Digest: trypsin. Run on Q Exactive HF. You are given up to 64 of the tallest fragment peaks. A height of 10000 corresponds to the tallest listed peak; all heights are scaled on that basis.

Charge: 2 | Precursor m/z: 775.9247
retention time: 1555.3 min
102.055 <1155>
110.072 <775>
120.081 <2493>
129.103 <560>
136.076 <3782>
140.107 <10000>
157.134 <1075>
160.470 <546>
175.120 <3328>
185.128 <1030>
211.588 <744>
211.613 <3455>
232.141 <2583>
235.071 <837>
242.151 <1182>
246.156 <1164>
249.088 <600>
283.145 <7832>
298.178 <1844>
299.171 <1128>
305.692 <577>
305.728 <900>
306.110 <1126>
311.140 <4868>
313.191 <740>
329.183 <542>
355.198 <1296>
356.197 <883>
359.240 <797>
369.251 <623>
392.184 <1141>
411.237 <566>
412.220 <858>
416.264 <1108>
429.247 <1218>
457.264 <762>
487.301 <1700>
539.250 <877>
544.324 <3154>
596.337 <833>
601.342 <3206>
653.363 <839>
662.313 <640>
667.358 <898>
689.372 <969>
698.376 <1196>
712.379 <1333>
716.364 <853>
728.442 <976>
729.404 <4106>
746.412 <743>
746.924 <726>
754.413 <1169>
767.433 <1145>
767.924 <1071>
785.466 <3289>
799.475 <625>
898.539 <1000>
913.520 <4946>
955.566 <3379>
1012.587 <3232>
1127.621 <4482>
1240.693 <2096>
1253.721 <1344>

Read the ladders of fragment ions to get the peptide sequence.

Precursor neutral mass is 1549.835 Da (m/z 775.9247, charge state 2+).

The y series goes from the C-terminus, and its starting value is water plus a proton (19.018):
y1 175.120: +156.102 = R
y2 232.141: +57.021 = G
y 416.264: +184.123 = a gap that may be A + L/I (this step gives no order)
y 487.301: +71.037 = A
y 601.342: +114.041 = N
y 729.404: +128.062 = Q
y 913.520: +184.116 = a gap that may be A + L/I (this step gives no order)
y 1012.587: +99.067 = V
y 1127.621: +115.034 = D
y 1240.693: +113.072 = L/I
Delta mass, final y ion to intact peptide (MH+): 310.15 = a gap that may be F + Y (this step gives no order)

We read the b series from the N-terminus, starting from a proton (1.007):
b2 311.140: +310.133 = a gap that may be F + Y (this step gives no order)
b4 539.250: +228.110 = a gap that may be D + L/I, or E + V, or M + P (this step gives no order)

Combined: {310.133}LDV{184.116}QNA{184.123}GR. These steps give only the mass of each gap. L is written for L/I.

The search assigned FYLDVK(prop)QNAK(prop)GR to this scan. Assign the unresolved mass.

310.133: FY, 310.132 by calculation
184.116: K(prop), 184.121 by calculation
184.123: K(prop), 184.121 by calculation
The whole peptide comes to 1549.825 Da, against 1549.835 measured.

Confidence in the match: 90%
Explained peaks: a2 = 283.145, y7 = 913.520, b2 = 311.140, y9 = 1127.621, y6 = 729.404, imm. Y = 136.076, y1 = 175.120, y8 = 1012.587, y5 = 601.342, y2 = 232.141, imm. F = 120.081, y10 = 1240.693, y4 = 487.301, y6-NH3 = 712.379, internal-K(prop)G = 242.151, internal-YLD = 392.184, y3 = 416.264, b4 = 539.250, y7²⁺ = 457.264